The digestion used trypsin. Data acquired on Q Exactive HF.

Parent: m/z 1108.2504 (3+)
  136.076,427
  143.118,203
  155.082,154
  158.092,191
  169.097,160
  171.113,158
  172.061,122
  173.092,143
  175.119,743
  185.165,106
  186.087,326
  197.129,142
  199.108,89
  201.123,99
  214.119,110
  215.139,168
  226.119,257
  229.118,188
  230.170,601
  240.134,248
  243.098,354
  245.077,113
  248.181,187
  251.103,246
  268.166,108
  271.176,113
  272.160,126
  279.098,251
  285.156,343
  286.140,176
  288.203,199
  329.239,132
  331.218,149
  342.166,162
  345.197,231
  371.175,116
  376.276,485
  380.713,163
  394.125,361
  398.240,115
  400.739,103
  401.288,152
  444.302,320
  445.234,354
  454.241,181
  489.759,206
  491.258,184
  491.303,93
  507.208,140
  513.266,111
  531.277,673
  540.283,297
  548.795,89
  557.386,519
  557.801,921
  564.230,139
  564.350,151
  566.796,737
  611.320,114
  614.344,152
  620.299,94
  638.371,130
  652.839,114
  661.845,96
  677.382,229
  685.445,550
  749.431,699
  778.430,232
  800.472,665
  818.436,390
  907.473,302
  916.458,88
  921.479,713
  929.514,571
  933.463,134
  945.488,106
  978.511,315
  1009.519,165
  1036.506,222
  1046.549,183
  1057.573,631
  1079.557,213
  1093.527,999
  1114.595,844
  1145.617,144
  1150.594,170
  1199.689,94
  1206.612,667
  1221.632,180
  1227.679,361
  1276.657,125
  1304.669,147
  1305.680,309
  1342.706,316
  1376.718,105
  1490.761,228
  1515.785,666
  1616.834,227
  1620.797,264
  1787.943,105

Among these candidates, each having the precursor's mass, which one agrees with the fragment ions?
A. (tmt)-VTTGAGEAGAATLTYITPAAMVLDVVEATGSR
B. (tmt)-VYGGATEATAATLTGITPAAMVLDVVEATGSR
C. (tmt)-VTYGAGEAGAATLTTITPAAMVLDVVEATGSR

Option B, (tmt)-VYGGATEATAATLTGITPAAMVLDVVEATGSR. The matched b and y ions number 11 for A, 18 for B and 14 for C.

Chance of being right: 99%
Peak assignments:
175.119	y1
491.258	y5
620.299	y6
818.436	y8
933.463	y9
1046.549	y10
1145.617	y11
1276.657	y12
1515.785	y15
1616.834	y16
329.239	b1
677.382	b5
778.430	b6
907.473	b7
978.511	b8
1079.557	b9
1150.594	b10
1221.632	b11
158.092	y1-17
1304.669	b12-18
136.076	imm(Y)
230.170	whole tag